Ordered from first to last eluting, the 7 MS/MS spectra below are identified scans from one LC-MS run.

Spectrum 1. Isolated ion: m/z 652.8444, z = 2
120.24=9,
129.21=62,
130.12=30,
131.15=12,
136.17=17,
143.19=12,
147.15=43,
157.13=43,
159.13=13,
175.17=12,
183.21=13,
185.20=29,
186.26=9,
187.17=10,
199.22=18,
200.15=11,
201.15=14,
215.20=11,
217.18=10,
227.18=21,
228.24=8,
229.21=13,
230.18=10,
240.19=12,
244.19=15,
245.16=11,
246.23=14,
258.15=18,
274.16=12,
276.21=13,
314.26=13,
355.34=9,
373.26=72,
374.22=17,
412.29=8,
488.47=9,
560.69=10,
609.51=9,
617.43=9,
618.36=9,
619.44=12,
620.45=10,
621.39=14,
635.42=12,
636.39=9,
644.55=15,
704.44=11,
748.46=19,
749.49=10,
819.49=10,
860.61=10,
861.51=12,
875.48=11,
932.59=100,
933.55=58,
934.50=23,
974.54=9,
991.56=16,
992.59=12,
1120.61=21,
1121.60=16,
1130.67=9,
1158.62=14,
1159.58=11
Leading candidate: ALEAYRLDPEK
P(correct): 0.99
Protein match: Serine hydroxymethyltransferase (A0A913XLG8); Taxon: Exaiptasia diaphana; Order not fixed by the main ion series: A4-R6, L7-D8
Identified fragments: b8+ (932.59) | y3+ (373.26) | y1-H2O+ (129.21) | b8+ iso1 (933.55) | a2+ (157.13) | y1+ (147.15) | b2+ (185.20) | y9+ (1120.61) | y2-H2O+ (258.15) | immonium Y (136.17) | y3+ iso1 (374.22) | y8+ (991.56) | y9+ iso1 (1121.60) | b10+ (1158.62) | b3+ (314.26) | y2+ (276.21) | y8+ iso1 (992.59) | b6+ (704.44) | b10+ iso1 (1159.58) | y10++ (617.43) | y8-NH3+ (974.54) | a10+ (1130.67)

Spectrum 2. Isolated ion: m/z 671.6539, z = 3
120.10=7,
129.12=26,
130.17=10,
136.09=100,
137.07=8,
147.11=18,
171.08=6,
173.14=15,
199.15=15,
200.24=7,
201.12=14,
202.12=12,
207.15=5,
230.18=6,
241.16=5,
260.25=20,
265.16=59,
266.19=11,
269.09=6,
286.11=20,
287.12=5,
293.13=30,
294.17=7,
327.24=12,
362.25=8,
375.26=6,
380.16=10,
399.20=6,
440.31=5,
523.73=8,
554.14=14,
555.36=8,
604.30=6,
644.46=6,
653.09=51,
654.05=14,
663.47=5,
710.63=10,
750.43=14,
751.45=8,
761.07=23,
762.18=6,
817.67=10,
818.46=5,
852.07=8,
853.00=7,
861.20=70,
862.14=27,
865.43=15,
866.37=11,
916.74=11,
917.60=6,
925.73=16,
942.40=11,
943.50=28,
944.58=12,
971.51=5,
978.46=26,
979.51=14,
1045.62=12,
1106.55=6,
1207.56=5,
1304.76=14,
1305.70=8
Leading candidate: YESLTDPTKLDSC[+57.0215]QDLK
P(correct): 0.99
Protein match: Histidine kinase/HSP90-like ATPase domain-containing protein (A0A913WZW4); Taxon: Exaiptasia diaphana; Order not fixed by the main ion series: C13-Q14
Identified fragments: immonium Y (136.09) | y15++ (861.20) | a2+ (265.16) | y11++ (653.09) | b2+ (293.13) | y1-H2O+ (129.12) | y8+ (978.46) | y13++ (761.07) | y2+ (260.25) | y1+ (147.11) | y16++ (925.73) | y7+ (865.43) | y6+ (750.43) | y9++ (554.14) | y8+ iso1 (979.51) | y11+ (1304.76) | b3+ (380.16) | y14++ (817.67) | y12++ (710.63) | y15-H2O++ (852.07) | b3-H2O+ (362.25) | y11+ iso1 (1305.70) | y6+ iso1 (751.45) | y10++ (604.30) | y9+ (1106.55) | y3+ (375.26) | y5+ (663.47) | y10+ (1207.56)

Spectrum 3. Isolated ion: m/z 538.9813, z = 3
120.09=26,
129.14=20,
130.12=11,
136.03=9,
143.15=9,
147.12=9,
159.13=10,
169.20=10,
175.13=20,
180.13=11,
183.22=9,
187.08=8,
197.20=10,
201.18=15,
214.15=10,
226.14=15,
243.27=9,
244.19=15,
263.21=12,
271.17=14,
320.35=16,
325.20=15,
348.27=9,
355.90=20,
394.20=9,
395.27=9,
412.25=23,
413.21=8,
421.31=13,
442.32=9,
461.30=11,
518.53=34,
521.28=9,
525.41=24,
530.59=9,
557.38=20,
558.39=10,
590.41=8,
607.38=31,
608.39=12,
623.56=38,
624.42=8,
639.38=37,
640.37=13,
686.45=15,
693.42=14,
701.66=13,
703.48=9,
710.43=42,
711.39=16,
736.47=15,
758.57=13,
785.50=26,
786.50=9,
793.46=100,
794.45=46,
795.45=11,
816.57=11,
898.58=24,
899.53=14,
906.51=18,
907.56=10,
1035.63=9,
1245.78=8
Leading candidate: VNGVPLHLVEPATLR
P(correct): 0.99
Protein match: Small ribosomal subunit protein uS9 (A0A913XP49); Taxon: Exaiptasia diaphana; Order not fixed by the main ion series: P5-L6, P11-L14
Identified fragments: y11++ (623.56) | y9++ (518.53) | y7+ (785.50) | y8+ (898.58) | y1+ (175.13) | y5+ (557.38) | y6+ (686.45) | b3+ (271.17) | y8+ iso1 (899.53) | y13++ (701.66) | y14++ (758.57) | b2+ (214.15) | y7+ iso1 (786.50) | y9+ (1035.63) | a3+ (243.27) | y4-H2O+ (442.32) | y11+ (1245.78)

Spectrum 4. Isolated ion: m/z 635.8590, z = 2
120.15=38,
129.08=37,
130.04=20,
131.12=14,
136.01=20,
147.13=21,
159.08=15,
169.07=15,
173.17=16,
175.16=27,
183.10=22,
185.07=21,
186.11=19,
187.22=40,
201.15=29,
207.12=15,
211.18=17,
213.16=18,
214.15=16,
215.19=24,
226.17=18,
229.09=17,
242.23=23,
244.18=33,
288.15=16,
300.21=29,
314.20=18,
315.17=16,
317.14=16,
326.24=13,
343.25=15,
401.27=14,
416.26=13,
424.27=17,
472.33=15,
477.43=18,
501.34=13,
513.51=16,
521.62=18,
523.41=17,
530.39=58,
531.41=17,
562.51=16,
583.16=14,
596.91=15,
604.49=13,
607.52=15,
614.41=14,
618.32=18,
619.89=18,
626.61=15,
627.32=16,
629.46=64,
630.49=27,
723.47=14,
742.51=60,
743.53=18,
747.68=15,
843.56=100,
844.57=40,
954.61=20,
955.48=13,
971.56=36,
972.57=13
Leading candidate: ADLQTLVNQLR
P(correct): 0.99
Protein match: LTD domain-containing protein (A0A913XM09); Taxon: Exaiptasia diaphana; Order not fixed by the main ion series: A1-D2
Identified fragments: y7+ (843.56) | y5+ (629.46) | y6+ (742.51) | y4+ (530.39) | y7+ iso1 (844.57) | b2+ (187.22) | y8+ (971.56) | b3+ (300.21) | y5+ iso1 (630.49) | y1+ (175.16) | y8-NH3+ (954.61) | y6+ iso1 (743.53) | y4+ iso1 (531.41) | y2+ (288.15) | a2+ (159.08) | b2-H2O+ (169.07) | b7-H2O+ (723.47) | a6+ (614.41) | y8+ iso1 (972.57) | y8-NH3+ iso1 (955.48) | a5+ (501.34) | y3+ (416.26)

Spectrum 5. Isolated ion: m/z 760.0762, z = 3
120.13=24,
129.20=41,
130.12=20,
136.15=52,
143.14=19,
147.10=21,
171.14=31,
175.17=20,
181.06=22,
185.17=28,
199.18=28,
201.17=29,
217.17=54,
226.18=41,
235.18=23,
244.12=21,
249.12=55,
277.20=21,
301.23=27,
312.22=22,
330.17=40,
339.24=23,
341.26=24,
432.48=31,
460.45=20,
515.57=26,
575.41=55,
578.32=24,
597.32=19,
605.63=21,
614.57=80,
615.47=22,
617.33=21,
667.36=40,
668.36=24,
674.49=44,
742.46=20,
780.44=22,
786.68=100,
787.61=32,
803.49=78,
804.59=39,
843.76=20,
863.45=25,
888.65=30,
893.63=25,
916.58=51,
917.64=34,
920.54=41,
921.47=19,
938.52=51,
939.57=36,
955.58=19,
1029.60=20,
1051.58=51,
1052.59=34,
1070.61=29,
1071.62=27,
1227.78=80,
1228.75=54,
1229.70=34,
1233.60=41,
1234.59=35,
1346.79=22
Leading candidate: [-17.0265]-QHPSYALTGIPTLIEVGTNKR
P(correct): 0.99
Protein match: Thioredoxin domain-containing protein 17 (A0A913WT81); Taxon: Exaiptasia diaphana; Order not fixed by the main ion series: Q1-H2, P3-S4, Y5-A6, T8-G9, P11-T12, G17-K20
Identified fragments: y11+ (1227.78) | y11++ (614.57) | y7+ (803.49) | y5+ (575.41) | b2+ (249.12) | b4++ (217.17) | y11+ iso1 (1228.75) | immonium Y (136.15) | b10+ (1051.58) | b9+ (938.52) | y8+ (916.58) | y6+ (674.49) | b9-H2O+ (920.54) | b6+ (667.36) | y7+ iso1 (804.59) | b9+ iso1 (939.57) | y8+ iso1 (917.64) | y9++ (515.57) | b8-H2O+ (863.45) | b5-H2O+ (578.32) | b7+ (780.44) | y11-H2O++ (605.63) | b16-H2O++ (843.76) | y9+ (1029.60) | y1+ (175.17)

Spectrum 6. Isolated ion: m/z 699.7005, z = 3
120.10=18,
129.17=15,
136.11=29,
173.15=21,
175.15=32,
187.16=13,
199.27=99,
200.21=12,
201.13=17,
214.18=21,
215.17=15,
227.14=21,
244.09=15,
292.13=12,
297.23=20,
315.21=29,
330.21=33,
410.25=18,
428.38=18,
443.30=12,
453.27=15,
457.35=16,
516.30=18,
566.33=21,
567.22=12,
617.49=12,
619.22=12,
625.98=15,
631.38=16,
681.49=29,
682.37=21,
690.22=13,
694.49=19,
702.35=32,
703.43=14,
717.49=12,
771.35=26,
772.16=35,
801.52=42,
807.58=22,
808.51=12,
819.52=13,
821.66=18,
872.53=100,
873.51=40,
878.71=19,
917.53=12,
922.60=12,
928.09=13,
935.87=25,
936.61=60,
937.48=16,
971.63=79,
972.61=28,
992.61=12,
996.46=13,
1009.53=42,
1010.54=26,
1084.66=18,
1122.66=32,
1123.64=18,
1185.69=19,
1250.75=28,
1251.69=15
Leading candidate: LIDDVYQQLSDLKLYDR
P(correct): 0.99
Protein match: Succinate dehydrogenase [ubiquinone] flavoprotein subunit, mitochondrial (A0A913WVK5); Taxon: Exaiptasia diaphana; Order not fixed by the main ion series: Y15-D16
Identified fragments: a2+ (199.27) | y8+ (1009.53) | b12++ (702.35) | y9+ (1122.66) | y1+ (175.15) | immonium Y (136.11) | y10+ (1250.75) | y12++ (771.35) | y8+ iso1 (1010.54) | y15++ (935.87) | y6+ (807.58) | y4+ (566.33) | b2+ or y3++ (227.14) | y5+ (694.49) | y14++ (878.71) | y9+ iso1 (1123.64) | b4+ (457.35) | y10+ iso1 (1251.69) | y10++ (625.98) | y3+ (453.27) | y11++ (690.22) | y6+ iso1 (808.51) | y7+ (922.60) | y16++ (992.61)

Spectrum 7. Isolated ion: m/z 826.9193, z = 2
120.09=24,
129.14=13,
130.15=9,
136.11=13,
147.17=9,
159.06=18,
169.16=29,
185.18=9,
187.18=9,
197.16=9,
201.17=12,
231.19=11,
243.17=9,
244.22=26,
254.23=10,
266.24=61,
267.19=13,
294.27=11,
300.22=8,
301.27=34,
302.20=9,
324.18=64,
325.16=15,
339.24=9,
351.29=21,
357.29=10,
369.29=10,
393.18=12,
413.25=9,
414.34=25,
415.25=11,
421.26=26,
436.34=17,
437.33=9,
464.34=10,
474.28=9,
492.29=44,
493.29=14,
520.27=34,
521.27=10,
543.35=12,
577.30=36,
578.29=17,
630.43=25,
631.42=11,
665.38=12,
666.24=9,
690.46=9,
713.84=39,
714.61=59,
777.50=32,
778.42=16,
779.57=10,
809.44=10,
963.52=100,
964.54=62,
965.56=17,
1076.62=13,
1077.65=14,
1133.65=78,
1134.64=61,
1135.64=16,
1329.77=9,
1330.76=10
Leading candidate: [-17.0265]-QDPPVGIWFSELGPK
P(correct): 0.99
Protein match: NIPSNAP domain-containing protein (A0A913XVK4); Taxon: Exaiptasia diaphana; Order not fixed by the main ion series: Q1-D2
Identified fragments: y8+ (963.52) | y10+ (1133.65) | b3+ (324.18) | y8+ iso1 (964.54) | y10+ iso1 (1134.64) | a5+ (492.29) | y13++ (713.84) | b6+ (577.30) | y3+ (301.27) | b5+ (520.27) | y7+ (777.50) | b4+ (421.26) | y2+ (244.22) | y6+ (630.43) | y4+ (414.34) | immonium F (120.09) | immonium W (159.06) | b6+ iso1 (578.29) | y7+ iso1 (778.42) | y1-H2O+ (129.14) | y9+ (1076.62) | a4+ (393.18) | y12++ (665.38) | y5+ (543.35) | y6+ iso1 (631.42) | b5+ iso1 (521.27) | b7+ (690.46) | y12+ (1329.77) | y1+ (147.17)

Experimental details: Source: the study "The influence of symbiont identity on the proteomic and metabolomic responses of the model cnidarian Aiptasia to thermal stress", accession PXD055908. Sample: Exaiptasia diaphana. Sample details: material: host tissue fraction (symbionts removed). Proteins were proteolysed with trypsin. Acquisition: HCD on Orbitrap Fusion Lumos. Fragment masses are of low resolution, good to about 0.5 m/z.